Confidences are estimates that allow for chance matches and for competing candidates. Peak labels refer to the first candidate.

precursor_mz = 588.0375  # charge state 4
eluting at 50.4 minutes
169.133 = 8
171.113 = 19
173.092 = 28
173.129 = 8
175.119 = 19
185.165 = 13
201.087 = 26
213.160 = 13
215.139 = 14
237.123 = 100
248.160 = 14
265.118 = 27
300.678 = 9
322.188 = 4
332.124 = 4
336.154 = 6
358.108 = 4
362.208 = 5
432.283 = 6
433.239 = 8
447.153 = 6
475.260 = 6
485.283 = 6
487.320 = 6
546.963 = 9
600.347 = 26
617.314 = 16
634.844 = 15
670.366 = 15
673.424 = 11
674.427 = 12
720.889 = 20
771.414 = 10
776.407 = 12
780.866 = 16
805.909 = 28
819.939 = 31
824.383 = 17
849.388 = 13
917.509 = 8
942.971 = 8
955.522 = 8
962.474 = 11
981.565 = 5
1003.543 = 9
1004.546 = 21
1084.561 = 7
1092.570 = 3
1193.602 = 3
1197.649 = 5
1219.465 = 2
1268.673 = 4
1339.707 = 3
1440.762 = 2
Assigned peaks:
- 237.123: a2
- 819.939: y15^2
- 173.092: int. TA
- 265.118: b2
- 201.087: int. AE
- 720.889: y13^2
- 670.366: y12^2
- 634.844: y11^2
- 248.160: y2
- 215.139: int. IT
- 771.414: y14^2
- 546.963: y15^3
- 942.971: y17^2
- 955.522: y8
- 1084.561: y9
- 336.154: b3
- 447.153: int. AEMD
- 432.283: y4
- 1197.649: y10
- 1268.673: y11
- 1339.707: y12
- 1440.762: y13
Best match: TYAEMDPTTAALEKEHEAITK
Reliability: 99%
Theoretical neutral mass: 2348.1206 Da
Backbone bonds with an ion: 13 of 20
Protein match: Histone acetyltransferase KAT8 (Kat8, Q9D1P2)
Location: 155-175
Organism: Mus musculus
Precursor neutral mass: 2348.121 Da

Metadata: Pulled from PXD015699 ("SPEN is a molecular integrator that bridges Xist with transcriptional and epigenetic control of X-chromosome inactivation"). The analysed material came from Mus musculus. Recorded for this sample: material: nuclear extract; extract: GFP-trap immunoprecipitate. Proteolysis: trypsin. Tandem mass spectra were obtained on Q Exactive HF-X by means of HCD fragmentation.